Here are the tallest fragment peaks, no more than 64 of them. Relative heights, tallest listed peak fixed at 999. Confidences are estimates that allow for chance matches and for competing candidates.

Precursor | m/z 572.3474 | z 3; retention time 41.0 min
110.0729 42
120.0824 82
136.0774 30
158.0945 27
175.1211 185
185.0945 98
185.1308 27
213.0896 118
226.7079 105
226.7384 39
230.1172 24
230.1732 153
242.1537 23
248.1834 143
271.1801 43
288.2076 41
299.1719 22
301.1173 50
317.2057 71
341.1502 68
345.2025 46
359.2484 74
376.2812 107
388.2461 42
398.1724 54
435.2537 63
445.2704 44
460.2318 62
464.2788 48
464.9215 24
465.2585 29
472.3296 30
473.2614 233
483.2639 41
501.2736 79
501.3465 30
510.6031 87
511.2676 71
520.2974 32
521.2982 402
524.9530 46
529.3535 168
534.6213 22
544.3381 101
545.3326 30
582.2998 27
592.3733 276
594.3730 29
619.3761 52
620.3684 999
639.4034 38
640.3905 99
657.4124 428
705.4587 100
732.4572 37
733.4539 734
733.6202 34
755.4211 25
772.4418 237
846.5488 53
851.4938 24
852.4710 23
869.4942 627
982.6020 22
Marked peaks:
* 120.08 = imm F
* 158.09 = y1-17
* 175.12 = y1
* 185.09 = internal-PD-28
* 185.13 = internal-IA
* 213.09 = internal-PD
* 230.17 = cleaved tag
* 242.15 = internal-GIA
* 271.18 = y2-17
* 288.21 = y2
* 299.17 = internal-QGI
* 301.12 = internal-DQG
* 317.21 = b1
* 341.15 = internal-PDQ
* 359.25 = y3
* 398.17 = internal-PDQG
* 435.25 = y8^2+
* 464.28 = b2
* 472.33 = y4
* 521.30 = b3
* 529.35 = y5
* 582.30 = internal-PDQGIA
* 592.37 = a4
* 620.37 = b4
* 640.39 = y6-17
* 657.41 = y6
* 705.46 = a5
* 733.45 = b5
* 755.42 = y7-17
* 772.44 = y7
* 846.55 = b6
* 851.49 = y8-18
* 852.47 = y8-17
* 869.49 = y8
Candidate: (tmt)-SFGVLIPDQGIALR 0.99
Elemental formula: C76[13C]4H132N19[15N]O21 | Mass error: +13.0 ppm | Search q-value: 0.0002 | Neutral mass: 1714.020 Da

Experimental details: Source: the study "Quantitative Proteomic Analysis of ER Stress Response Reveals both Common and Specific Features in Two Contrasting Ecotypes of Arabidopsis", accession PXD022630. Organism of origin: Arabidopsis thaliana. The study compares the proteome response to endoplasmic reticulum stress, induced by tunicamycin, in seedlings of two Arabidopsis ecotypes (Col and Ler) differing in stress sensitivity, with a bzip28 bzip60 double mutant in the Col background as a further control. Untreated and treated seedlings were analysed in three biological replicates using TMT isobaric labelling, so each run holds a mix of conditions. The enzyme used for digestion was trypsin. Fragmentation by HCD; spectra measured on Q Exactive.